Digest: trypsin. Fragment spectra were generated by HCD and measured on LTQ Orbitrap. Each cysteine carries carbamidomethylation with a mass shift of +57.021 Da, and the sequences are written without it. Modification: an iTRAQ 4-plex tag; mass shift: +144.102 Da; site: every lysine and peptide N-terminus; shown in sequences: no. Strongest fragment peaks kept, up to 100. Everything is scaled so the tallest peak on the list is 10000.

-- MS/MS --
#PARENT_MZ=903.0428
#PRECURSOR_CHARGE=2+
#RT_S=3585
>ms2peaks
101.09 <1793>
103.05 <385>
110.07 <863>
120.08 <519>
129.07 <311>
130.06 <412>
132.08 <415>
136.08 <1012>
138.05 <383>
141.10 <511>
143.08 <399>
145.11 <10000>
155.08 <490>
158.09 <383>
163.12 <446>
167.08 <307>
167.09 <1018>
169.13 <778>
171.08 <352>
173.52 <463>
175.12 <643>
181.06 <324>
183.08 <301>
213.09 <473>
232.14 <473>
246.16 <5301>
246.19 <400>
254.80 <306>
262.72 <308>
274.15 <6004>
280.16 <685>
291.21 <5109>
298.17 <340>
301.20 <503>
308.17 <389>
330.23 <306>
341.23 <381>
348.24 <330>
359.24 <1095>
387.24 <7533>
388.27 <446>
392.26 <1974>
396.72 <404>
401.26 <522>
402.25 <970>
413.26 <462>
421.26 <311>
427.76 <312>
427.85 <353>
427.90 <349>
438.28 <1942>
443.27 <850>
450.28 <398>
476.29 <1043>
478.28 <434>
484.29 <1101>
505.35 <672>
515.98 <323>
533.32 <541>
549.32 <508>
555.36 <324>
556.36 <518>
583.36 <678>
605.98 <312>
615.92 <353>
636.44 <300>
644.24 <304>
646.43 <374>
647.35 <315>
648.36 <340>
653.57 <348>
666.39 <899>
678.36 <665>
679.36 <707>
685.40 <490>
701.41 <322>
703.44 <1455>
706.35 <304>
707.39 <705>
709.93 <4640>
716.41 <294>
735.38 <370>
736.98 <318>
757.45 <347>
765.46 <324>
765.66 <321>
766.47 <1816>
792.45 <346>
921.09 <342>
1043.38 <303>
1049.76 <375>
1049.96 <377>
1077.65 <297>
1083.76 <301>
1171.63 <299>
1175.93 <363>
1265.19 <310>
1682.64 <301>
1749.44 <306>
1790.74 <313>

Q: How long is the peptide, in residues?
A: Residues: 13.

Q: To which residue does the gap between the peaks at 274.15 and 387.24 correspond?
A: Taking the difference yields 113.09, in agreement with leucine or isoleucine (L/I), residue mass 113.08.

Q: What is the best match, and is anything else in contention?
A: EIPVTVYRPTLTK - 0.99

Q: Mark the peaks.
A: 136.08 imm Y | 145.11 intact tag | 246.16 a1 | 274.15 b1 | 280.16 internal PVT-H2O | 291.21 y1 | 298.17 internal PVT | 359.24 a2 | 387.24 b2 | 392.26 y2 | 484.29 b3 | 505.35 y3 | 555.36 a4 | 583.36 b4 | 666.39 b5-H2O | 701.41 y11-NH3++ | 703.44 y5 | 709.93 y11++ | 716.41 internal PVTVYR | 765.46 b6-H2O | 766.47 y12++

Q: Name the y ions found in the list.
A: y1, y2, y3, y5, y11 and y12.